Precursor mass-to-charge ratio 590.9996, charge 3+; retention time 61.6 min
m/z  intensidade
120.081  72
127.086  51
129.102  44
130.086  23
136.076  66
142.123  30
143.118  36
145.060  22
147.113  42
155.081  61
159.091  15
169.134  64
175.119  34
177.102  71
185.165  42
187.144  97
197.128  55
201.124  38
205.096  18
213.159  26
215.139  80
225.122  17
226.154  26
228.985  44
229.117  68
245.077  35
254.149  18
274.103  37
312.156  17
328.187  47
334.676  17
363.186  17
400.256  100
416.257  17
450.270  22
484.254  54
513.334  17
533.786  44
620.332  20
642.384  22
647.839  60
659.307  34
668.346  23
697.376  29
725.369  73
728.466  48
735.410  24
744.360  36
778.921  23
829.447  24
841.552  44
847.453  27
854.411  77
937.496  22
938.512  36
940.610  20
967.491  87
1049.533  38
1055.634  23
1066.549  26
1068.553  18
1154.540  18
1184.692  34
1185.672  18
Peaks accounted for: nothing assigned
Matches: no peptide assigned
Measured neutral mass: 1769.977 Da

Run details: The sample: organism: Metallosphaera javensis and Candidatus Micrarchaeota ARM-1; material: whole cells; treatment: co-culture with symbiont ARM-1. Enzyme used for proteolysis: trypsin. MS instrument: Orbitrap Exploris 480 | fragmentation: HCD.